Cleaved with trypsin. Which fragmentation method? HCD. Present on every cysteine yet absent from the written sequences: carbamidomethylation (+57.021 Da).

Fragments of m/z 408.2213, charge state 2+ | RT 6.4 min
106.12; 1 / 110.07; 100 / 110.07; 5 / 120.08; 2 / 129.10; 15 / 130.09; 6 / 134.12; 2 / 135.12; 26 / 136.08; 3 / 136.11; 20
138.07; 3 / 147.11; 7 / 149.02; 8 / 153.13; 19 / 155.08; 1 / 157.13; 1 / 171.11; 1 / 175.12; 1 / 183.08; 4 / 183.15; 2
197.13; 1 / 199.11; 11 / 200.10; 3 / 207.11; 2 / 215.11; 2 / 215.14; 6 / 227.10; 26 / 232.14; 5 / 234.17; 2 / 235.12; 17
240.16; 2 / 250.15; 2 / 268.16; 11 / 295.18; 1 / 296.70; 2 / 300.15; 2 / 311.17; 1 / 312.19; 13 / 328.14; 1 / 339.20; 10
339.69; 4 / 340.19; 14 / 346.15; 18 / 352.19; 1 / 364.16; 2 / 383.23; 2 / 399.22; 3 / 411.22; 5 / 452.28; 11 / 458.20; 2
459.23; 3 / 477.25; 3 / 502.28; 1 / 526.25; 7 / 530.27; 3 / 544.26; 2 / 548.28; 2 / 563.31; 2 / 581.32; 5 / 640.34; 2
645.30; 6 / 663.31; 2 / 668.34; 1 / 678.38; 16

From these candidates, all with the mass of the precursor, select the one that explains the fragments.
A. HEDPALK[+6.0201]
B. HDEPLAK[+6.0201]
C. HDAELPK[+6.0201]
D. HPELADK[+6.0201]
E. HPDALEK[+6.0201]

Candidate D, HPELADK[+6.0201].

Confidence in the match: 99%
Identified fragments: imm. H (110.07) | int. PE (227.10) | y1-H2O+ (135.12) | y1-NH3+ (136.11) | y1+ (153.13) | b3-H2O+ (346.15) | b2+ (235.12) | y6+ (678.38) | int. PEL (340.19) | int. PE-CO (199.11) | y2+ (268.16) | y4+ (452.28) | y3+ (339.20) | int. PELAD (526.25) | b6-H2O+ (645.30) | int. PELA (411.22) | y5+ (581.32) | y6++ (339.69) | b4-H2O+ (459.23) | prec-H2O++ (399.22) | b5-H2O+ (530.27) | b4+ (477.25) | y2-H2O+ (250.15) | b6+ (663.31) | b3+ (364.16) | b5+ (548.28) | int. LAD (300.15) | y5-H2O+ (563.31)